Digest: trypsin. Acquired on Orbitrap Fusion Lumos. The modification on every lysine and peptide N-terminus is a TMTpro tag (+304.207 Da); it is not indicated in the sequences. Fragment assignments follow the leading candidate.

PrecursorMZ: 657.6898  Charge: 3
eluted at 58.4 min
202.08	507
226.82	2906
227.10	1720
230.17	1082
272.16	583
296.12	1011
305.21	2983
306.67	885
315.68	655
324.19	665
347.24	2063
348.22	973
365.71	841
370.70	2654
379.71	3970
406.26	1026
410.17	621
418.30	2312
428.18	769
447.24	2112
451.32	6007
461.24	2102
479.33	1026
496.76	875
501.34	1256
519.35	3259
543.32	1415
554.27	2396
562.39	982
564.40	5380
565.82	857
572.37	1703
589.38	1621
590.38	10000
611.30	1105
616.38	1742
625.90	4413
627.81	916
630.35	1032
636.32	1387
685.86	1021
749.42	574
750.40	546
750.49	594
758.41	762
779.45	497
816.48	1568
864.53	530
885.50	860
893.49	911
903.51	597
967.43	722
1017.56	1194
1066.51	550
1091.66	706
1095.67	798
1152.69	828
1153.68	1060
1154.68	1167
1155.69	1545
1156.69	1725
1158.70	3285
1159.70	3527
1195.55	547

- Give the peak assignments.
  451.32 (y1); 564.40 (y2); 379.71 (b4^2+); 305.21 (whole tag); 370.70 (b4-18^2+); 554.27 (b7^2+); 461.24 (b5^2+); 543.32 (b2); 611.30 (b8^2+); 630.35 (b3); 406.26 (b1); 306.67 (b3-18^2+); 496.76 (b6^2+); 758.41 (b4); 315.68 (b3^2+); 750.49 (y3); 272.16 (b2^2+); 864.53 (y4)

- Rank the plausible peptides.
  THSQYADNWLK [very high]

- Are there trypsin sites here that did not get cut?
  None.

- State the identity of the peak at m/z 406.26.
  Ion: b1. m/z: 406.26. Corresponds to the first residue (T), charge 1+.

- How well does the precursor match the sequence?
  Error in ppm: -1.6 (calculated m/z 657.6908).

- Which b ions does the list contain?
  b1, b2, b3, b4, b5, b6, b7 and b8.